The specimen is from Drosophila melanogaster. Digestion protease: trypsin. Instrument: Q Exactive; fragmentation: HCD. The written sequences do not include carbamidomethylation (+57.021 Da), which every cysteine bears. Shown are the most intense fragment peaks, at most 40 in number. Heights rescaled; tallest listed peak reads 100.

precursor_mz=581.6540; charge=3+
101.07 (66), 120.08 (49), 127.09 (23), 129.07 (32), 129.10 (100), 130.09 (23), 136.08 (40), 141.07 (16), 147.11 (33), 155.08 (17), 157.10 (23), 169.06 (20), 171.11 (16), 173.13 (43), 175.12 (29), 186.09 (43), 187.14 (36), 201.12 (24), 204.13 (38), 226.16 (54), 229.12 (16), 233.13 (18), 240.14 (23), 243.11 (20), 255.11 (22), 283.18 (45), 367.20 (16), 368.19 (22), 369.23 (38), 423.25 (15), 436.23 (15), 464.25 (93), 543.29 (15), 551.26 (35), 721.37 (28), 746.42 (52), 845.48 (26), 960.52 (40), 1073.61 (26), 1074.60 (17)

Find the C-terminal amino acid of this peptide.
Residue: lysine (K).

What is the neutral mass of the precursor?
A neutral mass of 1741.940 Da follows from (m/z − 1.00728) × 3.

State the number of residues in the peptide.
It has 18 residues.

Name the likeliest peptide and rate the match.
VGQGAGSIIDVGPKPYGK
Estimated confidence: 99%

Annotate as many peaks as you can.
imm. Q at 101.07; internal GP-28 at 127.09; internal GA at 129.07; a_2 at 129.10; y_1-17 at 130.09; imm. Y at 136.08; y_1 at 147.11; internal GP at 155.08; b_2 at 157.10; internal SI-28 at 173.13; internal GQ at 186.09; internal SI at 201.12; y_2 at 204.13; internal PK at 226.16; internal ID at 229.12; internal GQG at 243.11; internal GPK at 283.18; y_3 at 367.20; y_8(2+) at 423.25; y_4 at 464.25; internal PKPYG at 543.29; y_7 at 746.42; y_8 at 845.48; y_9 at 960.52; y_10 at 1073.61